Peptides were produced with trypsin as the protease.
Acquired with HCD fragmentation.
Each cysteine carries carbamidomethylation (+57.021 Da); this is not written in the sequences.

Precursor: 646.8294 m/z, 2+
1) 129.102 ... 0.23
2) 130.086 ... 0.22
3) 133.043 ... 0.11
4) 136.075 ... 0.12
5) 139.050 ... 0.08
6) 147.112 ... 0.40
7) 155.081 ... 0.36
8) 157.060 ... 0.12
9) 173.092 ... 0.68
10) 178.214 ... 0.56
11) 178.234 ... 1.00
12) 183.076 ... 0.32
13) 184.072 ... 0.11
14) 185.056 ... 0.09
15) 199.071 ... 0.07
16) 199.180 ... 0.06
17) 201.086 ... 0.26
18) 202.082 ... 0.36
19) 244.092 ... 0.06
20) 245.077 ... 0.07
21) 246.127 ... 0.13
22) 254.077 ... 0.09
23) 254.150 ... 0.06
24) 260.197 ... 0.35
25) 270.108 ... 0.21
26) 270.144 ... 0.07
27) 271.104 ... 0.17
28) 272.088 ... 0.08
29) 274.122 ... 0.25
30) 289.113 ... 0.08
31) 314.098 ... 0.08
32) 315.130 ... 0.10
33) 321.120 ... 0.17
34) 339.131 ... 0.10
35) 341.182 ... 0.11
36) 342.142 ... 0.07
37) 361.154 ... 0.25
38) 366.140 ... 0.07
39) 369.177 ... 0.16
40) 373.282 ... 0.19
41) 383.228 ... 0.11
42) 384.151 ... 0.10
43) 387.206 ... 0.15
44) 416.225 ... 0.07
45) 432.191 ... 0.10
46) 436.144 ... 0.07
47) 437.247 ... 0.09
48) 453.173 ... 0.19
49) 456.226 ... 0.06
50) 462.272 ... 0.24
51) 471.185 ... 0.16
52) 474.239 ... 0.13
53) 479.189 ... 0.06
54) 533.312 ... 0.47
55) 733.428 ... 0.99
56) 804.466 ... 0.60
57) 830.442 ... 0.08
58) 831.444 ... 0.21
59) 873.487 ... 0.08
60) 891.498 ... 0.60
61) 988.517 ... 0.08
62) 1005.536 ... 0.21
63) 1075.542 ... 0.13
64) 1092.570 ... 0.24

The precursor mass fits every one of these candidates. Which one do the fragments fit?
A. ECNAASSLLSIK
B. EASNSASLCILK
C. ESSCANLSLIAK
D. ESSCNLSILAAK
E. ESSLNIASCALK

B fits best. The b and y ions that match come to 2 for A, 10 for B, 1 for C, 1 for D and 2 for E.

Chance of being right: 99%
What each peak is: 129.102 is y1-H2O; 130.086 is y1-NH3; 133.043 is imm(C(cam)); 147.112 is y1; 173.092 is a2; 183.076 is b2-H2O; 184.072 is internal-SN-H2O; 201.086 is b2; 202.082 is internal-SN; 246.127 is internal-LC-CO; 260.197 is y2; 270.108 is b3-H2O; 271.104 is internal-SNS-H2O; 274.122 is internal-LC; 289.113 is internal-SNS; 361.154 is internal-SLC; 373.282 is y3; 384.151 is b4-H2O; 387.206 is internal-LCI; 432.191 is internal-ASLC; 437.247 is y8-H2O++; 471.185 is b5-H2O; 474.239 is internal-SLCI; 533.312 is y4; 733.428 is y6; 804.466 is y7; 873.487 is y8-H2O; 891.498 is y8; 988.517 is y9-NH3; 1005.536 is y9; 1075.542 is y10-NH3; 1092.570 is y10